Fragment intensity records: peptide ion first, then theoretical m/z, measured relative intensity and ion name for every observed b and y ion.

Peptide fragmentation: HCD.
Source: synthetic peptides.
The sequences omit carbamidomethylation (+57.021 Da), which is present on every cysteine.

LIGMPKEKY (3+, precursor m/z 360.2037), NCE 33
182.08=239 [y1]
284.20=40 [b3]
310.18=256 [y2]
332.69=571 [y5(2+)]
398.21=31 [y6(2+)]
426.72=55 [y7(2+)]
439.22=234 [y3]
567.31=268 [y4]
664.37=999 [y5]
795.41=55 [y6]
852.43=216 [y7]

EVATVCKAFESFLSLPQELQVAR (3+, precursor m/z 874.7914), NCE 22
175.12=61 [y1]
229.12=34 [b2]
246.16=41 [y2]
300.16=18 [b3]
345.22=40 [y3]
470.76=375 [y8(2+)]
473.28=30 [y4]
500.27=18 [b5]
503.75=29 [b9(2+)]
527.31=55 [y9(2+)]
570.82=25 [y10(2+)]
586.37=23 [y5]
611.79=47 [b11(2+)]
685.33=70 [b12(2+)]
715.41=21 [y6]
741.87=52 [b13(2+)]
785.38=77 [b14(2+)]
788.40=26 [b7]
841.93=35 [b15(2+)]
843.47=30 [y7]
940.52=999 [y8]
1006.50=165 [b9]
1053.61=60 [y9]
1062.05=26 [y18(2+)]
1140.64=146 [y10]
1222.58=20 [b11]
1253.72=29 [y11]

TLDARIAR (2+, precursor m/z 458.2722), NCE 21
175.12=78 [y1]
215.14=77 [b2]
293.69=999 [y5(2+)]
351.21=117 [y6(2+)]
557.30=24 [b5]
701.41=29 [y6]
741.43=76 [b7]

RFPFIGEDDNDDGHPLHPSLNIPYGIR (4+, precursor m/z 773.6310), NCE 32
175.12=75 [y1]
201.12=26 [b3(2+)]
288.20=6 [y2]
303.17=173 [y5(2+)]
304.18=101 [b2]
331.19=9 [b5(2+)]
345.22=40 [y3]
359.71=17 [b6(2+)]
359.72=17 [y6(2+)]
401.23=17 [b3]
508.29=93 [y4]
548.30=264 [b4]
565.32=182 [y10(2+)]
595.98=9 [y16(3+)]
605.34=999 [y5]
633.85=37 [y11(2+)]
653.79=5 [b11(2+)]
654.96=32 [b17(3+)]
661.38=203 [b5]
672.34=12 [y18(3+)]
687.31=9 [b18(3+)]
690.39=7 [y12(2+)]
716.32=68 [b19(3+)]
718.40=199 [b6]
718.42=199 [y6]
738.92=118 [y13(2+)]
749.03=30 [y20(3+)]
754.02=27 [b20(3+)]
792.03=137 [b21(3+)]
792.04=137 [y21(3+)]
807.45=11 [y14(2+)]
808.34=134 [b14(2+)]
829.73=28 [b22(3+)]
832.47=219 [y7]
835.96=50 [y15(2+)]
847.45=67 [b7]
856.87=35 [b15(2+)]
893.47=58 [y16(2+)]
913.41=87 [b16(2+)]
945.55=133 [y8]
950.99=46 [y17(2+)]
962.47=79 [b8]
981.94=182 [b17(2+)]
1008.01=37 [y18(2+)]
1032.58=85 [y9]
1065.52=23 [y19(2+)]
1073.98=6 [b19(2+)]
1077.50=90 [b9]
1123.04=27 [y20(2+)]
1129.64=215 [y10]
1187.55=54 [b21(2+)]
1187.56=54 [y21(2+)]
1191.54=18 [b10]
1216.07=29 [y22(2+)]
1244.09=10 [b22(2+)]
1266.70=31 [y11]
1306.57=37 [b11]
1379.78=8 [y12]
1421.60=44 [b12]
1476.83=49 [y13]
1478.62=47 [b13]
1615.68=31 [b14]
1825.81=6 [b16]

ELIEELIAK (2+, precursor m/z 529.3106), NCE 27
147.11=130 [y1]
218.15=330 [y2]
243.13=494 [b2]
331.23=121 [y3]
356.22=56 [b3]
408.25=236 [y7(2+)]
444.32=180 [y4]
464.79=29 [y8(2+)]
485.26=47 [b4]
573.36=432 [y5]
702.40=999 [y6]
727.39=16 [b6]
815.49=462 [y7]
928.57=30 [y8]

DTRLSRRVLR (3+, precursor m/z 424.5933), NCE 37
175.12=999 [y1]
217.08=71 [b2]
272.19=227 [y4(2+)]
288.20=165 [y2]
350.24=59 [y5(2+)]
373.18=127 [b3]
387.27=350 [y3]
450.30=97 [y7(2+)]
486.27=36 [b4]
543.37=64 [y4]
549.33=127 [b9(2+)]

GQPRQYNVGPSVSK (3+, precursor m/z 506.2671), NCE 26
147.11=10 [y1]
186.09=173 [b2]
234.14=25 [y2]
259.15=18 [y5(2+)]
287.66=17 [y6(2+)]
333.21=5 [y3]
337.20=8 [y7(2+)]
394.22=4 [y8(2+)]
420.25=9 [y4]
422.71=35 [b7(2+)]
439.24=8 [b4]
472.24=24 [b8(2+)]
500.75=10 [b9(2+)]
517.30=84 [y5]
567.30=7 [b5]
574.32=199 [y6]
617.83=9 [y11(2+)]
666.36=999 [y12(2+)]
673.39=56 [y7]
685.84=3 [b13(2+)]
730.36=14 [b6]
787.43=16 [y8]
844.41=32 [b7]
943.47=6 [b8]
1000.50=4 [b9]

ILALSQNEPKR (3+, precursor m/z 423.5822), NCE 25
175.12=31 [y1]
227.18=185 [b2]
298.21=45 [b3]
303.21=4 [y2]
322.18=6 [y5(2+)]
386.21=29 [y6(2+)]
400.27=86 [y3]
429.73=329 [y7(2+)]
486.27=226 [y8(2+)]
521.79=999 [y9(2+)]
529.31=28 [y4]
578.33=329 [y10(2+)]
643.35=77 [y5]
771.41=44 [y6]
858.44=180 [y7]
971.53=19 [y8]

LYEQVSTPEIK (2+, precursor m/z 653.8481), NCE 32
147.11=115 [y1]
260.20=305 [y2]
277.15=592 [b2]
294.17=3 [y5(2+)]
337.69=3 [y6(2+)]
387.22=4 [y7(2+)]
389.24=29 [y3]
406.20=164 [b3]
451.25=13 [y8(2+)]
486.29=999 [y4]
515.77=6 [y9(2+)]
534.26=95 [b4]
587.34=203 [y5]
597.31=15 [y10(2+)]
633.32=40 [b5]
674.37=778 [y6]
720.36=7 [b6]
773.44=484 [y7]
821.40=5 [b7]
901.50=267 [y8]
1030.54=429 [y9]
1047.50=4 [b9]
1193.60=71 [y10]

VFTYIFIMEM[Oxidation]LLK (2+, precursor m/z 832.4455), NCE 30
147.11=294 [y1]
247.14=753 [b2]
348.19=520 [b3]
520.32=78 [y4]
624.34=75 [b5]
649.36=129 [y5]
780.40=494 [y6]
893.48=365 [y7]
1040.55=999 [y8]
1153.64=369 [y9]
1417.75=106 [y11]

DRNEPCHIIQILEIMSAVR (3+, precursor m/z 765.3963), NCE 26
175.12=111 [y1]
274.19=54 [y2]
345.22=64 [y3]
432.26=175 [y4]
455.19=480 [b7(2+)]
511.73=794 [b8(2+)]
515.22=65 [b4]
563.30=210 [y5]
568.27=796 [b9(2+)]
580.33=43 [y10(2+)]
632.30=999 [b10(2+)]
676.38=264 [y6]
688.84=824 [b11(2+)]
745.38=512 [b12(2+)]
772.30=59 [b6]
805.42=497 [y7]
809.90=480 [b13(2+)]
866.45=258 [b14(2+)]
890.48=127 [y15(2+)]
909.36=85 [b7]
918.51=580 [y8]
931.97=108 [b15(2+)]
955.01=66 [y16(2+)]
975.48=68 [b16(2+)]
1022.45=53 [b8]
1031.59=282 [y9]
1135.53=51 [b9]
1159.65=258 [y10]
1272.73=190 [y11]

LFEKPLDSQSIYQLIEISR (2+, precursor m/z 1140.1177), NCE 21
175.12=96 [y1]
261.16=179 [b2]
262.15=108 [y2]
375.24=112 [y3]
390.20=346 [b3]
504.28=256 [y4]
518.30=409 [b4]
728.43=81 [b6]
843.46=714 [b7]
881.47=171 [y15(2+)]
945.52=425 [y16(2+)]
1010.04=145 [y17(2+)]
1021.57=204 [y8]
1058.55=116 [b9]
1221.68=155 [y10]
1258.67=149 [b11]
1436.77=579 [y12]
1551.80=91 [y13]
1761.94=999 [y15]